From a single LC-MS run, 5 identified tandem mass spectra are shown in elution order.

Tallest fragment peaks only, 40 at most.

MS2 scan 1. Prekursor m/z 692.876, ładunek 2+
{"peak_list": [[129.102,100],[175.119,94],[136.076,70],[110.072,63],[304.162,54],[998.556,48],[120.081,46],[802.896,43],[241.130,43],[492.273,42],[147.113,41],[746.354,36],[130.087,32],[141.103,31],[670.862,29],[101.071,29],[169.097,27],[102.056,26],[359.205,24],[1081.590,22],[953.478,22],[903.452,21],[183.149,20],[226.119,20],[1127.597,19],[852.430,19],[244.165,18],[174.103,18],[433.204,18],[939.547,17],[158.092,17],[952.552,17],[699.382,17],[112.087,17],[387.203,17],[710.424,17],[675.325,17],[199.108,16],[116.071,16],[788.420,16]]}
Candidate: TREPLILEEER (prob. 0.99)
Monoisotopic mass: 1383.7358 Da | Matched intensity: 37% | Protein match: WD repeat-containing protein 3 (WDR3, Q9UNX4)
Ion assignments:
175.119 → y1+
304.162 → y2+
998.556 → y8+
241.130 → b2-NH3+
102.056 → immonium E
359.205 → a3+
1081.590 → b9+
1127.597 → y9+
433.204 → y3+
158.092 → y1-NH3+
952.552 → b8+
112.087 → immonium R-NH3
387.203 → b3+
710.424 → b6+
675.325 → y5+
788.420 → y6+

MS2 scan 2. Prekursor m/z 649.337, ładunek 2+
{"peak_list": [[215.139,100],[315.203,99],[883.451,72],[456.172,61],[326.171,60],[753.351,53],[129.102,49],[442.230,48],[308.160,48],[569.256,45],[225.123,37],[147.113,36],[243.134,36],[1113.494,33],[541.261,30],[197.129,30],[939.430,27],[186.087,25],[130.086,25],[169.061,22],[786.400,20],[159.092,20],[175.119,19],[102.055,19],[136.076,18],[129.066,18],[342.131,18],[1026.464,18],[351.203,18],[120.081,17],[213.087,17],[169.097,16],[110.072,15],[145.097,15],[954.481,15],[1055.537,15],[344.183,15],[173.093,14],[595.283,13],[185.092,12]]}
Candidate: ELTAPDENIPAK (prob. 0.99)
Monoisotopic mass: 1296.6561 Da | Matched intensity: 67% | Protein match: DNA topoisomerase 1 (TOP1, P11387)
Ion assignments:
215.139 → a2+
315.203 → y3+
883.451 → y8+
456.172 → internal PDEN
326.171 → b3-H2O+
129.102 → y1-H2O+
442.230 → y8++
569.256 → internal PDENI
225.123 → b2-H2O+
147.113 → y1+
243.134 → b2+
130.086 → y1-NH3+
786.400 → y7+
102.055 → a1+
342.131 → internal PDE
213.087 → internal PD
169.097 → internal AP
145.097 → internal TA-CO
954.481 → y9+
1055.537 → y10+
344.183 → b3+
173.093 → internal TA
185.092 → internal PD-CO

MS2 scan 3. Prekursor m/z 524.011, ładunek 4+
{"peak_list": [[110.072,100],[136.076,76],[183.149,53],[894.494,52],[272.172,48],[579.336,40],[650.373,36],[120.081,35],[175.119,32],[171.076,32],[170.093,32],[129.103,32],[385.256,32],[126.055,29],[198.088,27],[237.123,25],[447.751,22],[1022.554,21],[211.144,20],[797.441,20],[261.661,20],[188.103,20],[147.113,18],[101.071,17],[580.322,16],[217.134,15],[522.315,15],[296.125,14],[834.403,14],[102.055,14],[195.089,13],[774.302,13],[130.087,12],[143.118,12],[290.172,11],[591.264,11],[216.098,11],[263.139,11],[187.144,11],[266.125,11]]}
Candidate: QSPLTYEDHGAPFAGHLPR (prob. 0.99)
Monoisotopic mass: 2092.0126 Da | Matched intensity: 75% | Protein match: Nuclear receptor corepressor 2 (NCOR2, Q9Y618)
Ion assignments:
110.072 → immonium H
136.076 → immonium Y
183.149 → internal PL-CO
894.494 → y8+
272.172 → y2+
579.336 → y5+
650.373 → y6+
120.081 → immonium F
175.119 → y1+
385.256 → y3+
198.088 → b2-H2O+
447.751 → y8++
1022.554 → y10+
211.144 → internal PL
797.441 → y7+
261.661 → y4++
188.103 → a2+
101.071 → a1+
522.315 → y4+
296.125 → b3-NH3+
834.403 → y15++
102.055 → immonium E
195.089 → internal HG
290.172 → y5++
591.264 → b11-H2O++
216.098 → b2+
266.125 → internal HGA

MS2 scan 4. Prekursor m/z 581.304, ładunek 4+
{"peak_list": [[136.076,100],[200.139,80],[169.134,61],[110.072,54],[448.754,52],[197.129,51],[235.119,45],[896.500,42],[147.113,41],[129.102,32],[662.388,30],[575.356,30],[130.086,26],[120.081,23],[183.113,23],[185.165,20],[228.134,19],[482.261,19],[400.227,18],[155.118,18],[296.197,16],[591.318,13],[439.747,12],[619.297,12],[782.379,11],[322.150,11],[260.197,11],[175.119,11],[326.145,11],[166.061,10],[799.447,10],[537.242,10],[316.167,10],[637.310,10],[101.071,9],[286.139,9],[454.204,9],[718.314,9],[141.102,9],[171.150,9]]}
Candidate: NLSTHQTYPVVADPHSPFAIK (prob. 0.90)
Monoisotopic mass: 2321.1804 Da | Matched intensity: 87% | Protein match: Paired box protein Pax-8 (PAX8, Q06710)
Ion assignments:
136.076 → immonium Y
200.139 → a2+
169.134 → internal PV-CO
110.072 → immonium H
448.754 → y8++
197.129 → internal PV
235.119 → internal PH
896.500 → y8+
147.113 → y1+
129.102 → y1-H2O+
662.388 → y6+
575.356 → y5+
130.086 → y1-NH3+
120.081 → immonium F
228.134 → b2+
482.261 → internal PVVAD
400.227 → y7++
296.197 → internal PVV
591.318 → y11++
439.747 → y8-H2O++
782.379 → b7+
322.150 → internal PHS
260.197 → y2+
326.145 → internal STH
799.447 → y7+
316.167 → internal PFA
637.310 → internal PHSPFA
101.071 → immonium Q
286.139 → internal VAD
454.204 → internal STHQ

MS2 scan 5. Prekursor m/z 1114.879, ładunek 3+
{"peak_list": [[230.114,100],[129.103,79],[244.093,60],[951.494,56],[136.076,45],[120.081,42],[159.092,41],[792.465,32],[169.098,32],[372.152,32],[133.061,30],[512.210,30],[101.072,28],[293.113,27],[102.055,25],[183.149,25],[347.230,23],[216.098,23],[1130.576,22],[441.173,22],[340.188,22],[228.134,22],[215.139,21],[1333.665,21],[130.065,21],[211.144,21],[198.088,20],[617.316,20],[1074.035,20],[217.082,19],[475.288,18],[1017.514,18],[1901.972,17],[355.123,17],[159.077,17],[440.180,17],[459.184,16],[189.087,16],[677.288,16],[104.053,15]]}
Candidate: DQQSAFYEILNM[Oxidation]PNLNEEQRNGFIQSLK (prob. 0.90)
Monoisotopic mass: 3341.5987 Da | Matched intensity: 50% | Protein match: Immunoglobulin G-binding protein A (spa, P38507)
Ion assignments:
129.103 → y1-H2O+
244.093 → b2+
136.076 → immonium Y
120.081 → immonium F
792.465 → y7+
372.152 → b3+
512.210 → b5-H2O+
101.072 → immonium Q
102.055 → immonium E
347.230 → y3+
216.098 → a2+
441.173 → b4-H2O+
1333.665 → y22++
475.288 → y4+
1017.514 → y17++
355.123 → b3-NH3+
440.180 → internal FYE
459.184 → b4+
677.288 → b6+
104.053 → immonium M

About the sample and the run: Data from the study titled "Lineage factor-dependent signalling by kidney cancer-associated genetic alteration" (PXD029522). The analysed material came from Homo sapiens. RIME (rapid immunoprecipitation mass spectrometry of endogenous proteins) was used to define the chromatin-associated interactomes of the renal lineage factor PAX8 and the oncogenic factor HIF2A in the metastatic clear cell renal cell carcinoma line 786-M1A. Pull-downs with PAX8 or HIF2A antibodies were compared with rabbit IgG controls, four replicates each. Digestion: trypsin. Measured on Q Exactive (HCD).